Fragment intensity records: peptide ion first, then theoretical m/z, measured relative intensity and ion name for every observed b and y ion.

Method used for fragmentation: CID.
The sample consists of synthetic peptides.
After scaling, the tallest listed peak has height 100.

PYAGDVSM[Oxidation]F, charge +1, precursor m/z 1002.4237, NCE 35
(313.122 9) y2|(332.160 6) b3|(389.182 21) b4|(400.154 18) y3
(499.222 8) y4|(504.209 100) b5|(603.277 83) b6|(614.249 2) y5
(671.271 19) y6|(690.309 44) b7|(742.308 53) y7|(837.345 38) b8
(905.371 10) y8

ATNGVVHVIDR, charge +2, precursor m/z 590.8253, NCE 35
(175.119 9) y1|(287.135 2) b3|(290.146 6) y2|(320.182 4) y5^2+
(340.180 1) b7^2+|(344.156 7) b4|(369.716 9) y6^2+|(389.714 2) b8^2+
(403.230 18) y3|(419.251 8) y7^2+|(443.225 17) b5|(446.256 3) b9^2+
(447.761 14) y8^2+|(502.298 26) y4|(503.769 8) b10^2+|(504.783 59) y9^2+
(542.293 15) b6|(555.307 21) y10^2+|(639.357 69) y5|(679.352 25) b7
(738.426 100) y6|(778.421 53) b8|(837.494 18) y7|(891.505 9) b9
(894.516 17) y8|(1006.532 19) b10|(1008.559 12) y9

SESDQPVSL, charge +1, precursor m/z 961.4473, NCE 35
(304.114 1) b3|(415.255 100) y4|(419.141 3) b4|(543.314 10) y5
(547.199 24) b5|(644.252 4) b6|(658.341 2) y6|(743.321 81) b7
(745.373 12) y7|(830.353 63) b8

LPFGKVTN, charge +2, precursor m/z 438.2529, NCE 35
(211.144 7) b2|(333.177 9) y3|(358.213 3) b3|(372.226 8) b7^2+
(381.711 100) y7^2+|(415.234 3) b4|(518.293 7) y5|(543.329 2) b5
(642.397 2) b6|(665.362 26) y6|(743.445 3) b7|(762.414 6) y7

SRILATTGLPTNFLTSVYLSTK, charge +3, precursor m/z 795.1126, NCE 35
(244.140 3) b2|(248.160 3) y2|(306.174 1) y5^2+|(335.193 16) y3
(355.708 1) y6^2+|(357.224 2) b3|(372.224 1) b7^2+|(399.224 2) y7^2+
(400.735 3) b8^2+|(448.277 11) y4|(449.748 2) y8^2+|(457.277 7) b9^2+
(470.309 6) b4|(505.803 2) b10^2+|(506.290 3) y9^2+|(541.346 6) b5
(556.327 3) b11^2+|(579.824 2) y10^2+|(611.340 32) y5|(613.349 8) b12^2+
(636.845 9) y11^2+|(642.393 6) b6|(686.883 26) b13^2+|(687.369 22) y12^2+
(710.408 23) y6|(735.896 100) y13^2+|(743.441 34) b7|(800.462 12) b8
(820.948 7) y15^2+|(837.465 8) b16^2+|(871.472 7) y16^2+|(886.999 9) b17^2+
(898.488 42) y8|(913.547 75) b9|(921.996 8) y17^2+|(957.515 7) y18^2+
(968.531 23) b18^2+|(1010.599 2) b10|(1011.572 38) y9|(1014.057 10) y19^2+
(1025.073 18) b19^2+|(1068.589 22) b20^2+|(1070.599 22) y20^2+|(1111.647 3) b11
(1119.112 9) b21^2+|(1148.649 4) y21^2+|(1158.641 13) y10|(1225.690 4) b12
(1272.683 4) y11|(1372.758 3) b13|(1373.731 3) y12|(1470.784 13) y13

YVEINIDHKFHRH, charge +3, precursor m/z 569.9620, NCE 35
(263.139 8) b2|(392.182 3) b3|(431.233 5) y6^2+|(488.747 1) y7^2+
(505.266 1) b4|(545.289 1) y8^2+|(602.310 11) y9^2+|(658.852 17) y10^2+
(723.373 100) y11^2+|(724.400 12) y5|(772.908 10) y12^2+|(776.905 2) b12^2+
(847.420 1) b7|(861.459 2) y6|(984.479 2) b8

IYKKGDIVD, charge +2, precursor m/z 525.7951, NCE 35
(233.113 8) y2|(277.155 16) b2|(346.197 1) y3|(387.721 4) y7^2+
(405.250 2) b3|(409.742 12) b7^2+|(459.276 100) b8^2+|(461.224 3) y4
(469.253 28) y8^2+|(590.366 2) b5|(646.341 12) y6|(705.393 10) b6
(774.436 45) y7|(818.477 27) b7|(917.545 6) b8|(937.499 8) y8